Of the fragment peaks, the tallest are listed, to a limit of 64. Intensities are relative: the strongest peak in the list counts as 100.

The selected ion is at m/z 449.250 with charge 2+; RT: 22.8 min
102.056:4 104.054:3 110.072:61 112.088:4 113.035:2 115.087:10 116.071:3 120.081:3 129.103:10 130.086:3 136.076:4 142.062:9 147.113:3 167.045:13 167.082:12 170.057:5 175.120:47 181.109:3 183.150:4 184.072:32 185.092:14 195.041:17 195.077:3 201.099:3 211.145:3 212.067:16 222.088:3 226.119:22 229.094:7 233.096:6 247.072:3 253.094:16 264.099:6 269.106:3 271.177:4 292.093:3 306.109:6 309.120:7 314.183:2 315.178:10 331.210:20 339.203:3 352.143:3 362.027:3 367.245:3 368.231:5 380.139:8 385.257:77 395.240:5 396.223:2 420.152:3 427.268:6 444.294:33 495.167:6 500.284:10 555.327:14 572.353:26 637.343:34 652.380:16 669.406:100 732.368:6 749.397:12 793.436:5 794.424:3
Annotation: y1 (175.12), y3 (331.21), y4 (444.29), y5 (572.35), y6 (669.41), b2 (229.09), y3-NH3 (314.18), y4-NH3 (427.27), y5-NH3 (555.33), y6-NH3 (652.38), b2-NH3 (212.07), b3-NH3 (309.12), a2 (201.10), int. PQL (339.20), int. PQLG (396.22), Imm-R-NH3 (112.09)
Best candidate: NNPQLGVR (confidence 0.99)
PTMs: none
Chemical formula: C37H64N14O12
Share of listed intensity explained: 39%
Backbone bonds with an ion: 5 of 7
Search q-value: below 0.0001
Protein: UDP-N-acetylglucosamine 2-epimerase (HMPREF9195_00269, A0AA87NU67)
Residues whose order the peaks leave open: G6-V7

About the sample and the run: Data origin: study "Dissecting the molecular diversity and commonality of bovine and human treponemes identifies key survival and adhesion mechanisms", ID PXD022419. The sample: material: cell pellet. The enzyme used for digestion was trypsin. The mass spectrometer was Q Exactive.